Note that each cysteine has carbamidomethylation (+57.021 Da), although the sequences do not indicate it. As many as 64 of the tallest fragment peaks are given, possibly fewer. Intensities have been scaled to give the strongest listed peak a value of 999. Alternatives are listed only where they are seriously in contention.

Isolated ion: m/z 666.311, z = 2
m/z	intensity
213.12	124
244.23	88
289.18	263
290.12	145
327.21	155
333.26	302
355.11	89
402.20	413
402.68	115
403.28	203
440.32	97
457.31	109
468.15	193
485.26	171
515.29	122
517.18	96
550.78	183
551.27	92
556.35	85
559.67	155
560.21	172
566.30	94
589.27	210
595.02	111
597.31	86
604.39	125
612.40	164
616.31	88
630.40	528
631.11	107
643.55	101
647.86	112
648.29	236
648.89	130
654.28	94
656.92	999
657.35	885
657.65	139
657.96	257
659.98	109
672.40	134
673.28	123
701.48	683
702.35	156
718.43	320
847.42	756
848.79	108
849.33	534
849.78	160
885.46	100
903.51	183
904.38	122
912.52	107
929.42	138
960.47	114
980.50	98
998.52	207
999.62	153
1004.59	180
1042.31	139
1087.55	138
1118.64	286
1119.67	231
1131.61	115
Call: AEGNIEEWLDR - very high, 99%
Mods: none
Elemental formula: C57H86N16O21
Explained intensity: 27%
Cleavages seen: 7 of 10
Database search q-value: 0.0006
Organism: Prymnesium parvum
Measured neutral mass: 1330.607 Da
Labelled peaks: 290.12 y2; 403.28 y3; 589.27 y4; 718.43 y5; 847.42 y6; 960.47 y7; 1131.61 y9; 566.30 y9++; 485.26 b5; 929.42 b8; 355.11 b4-NH3; 597.31 b6-NH3; 457.31 a5; 656.92 precursor-H2O++

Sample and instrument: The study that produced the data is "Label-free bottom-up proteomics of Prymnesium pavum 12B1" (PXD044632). Taxon: Prymnesium parvum. Enzyme: trypsin. Spectra were acquired by CID fragmentation; the instrument was Orbitrap Fusion. Fragment tolerance: 0.5 m/z.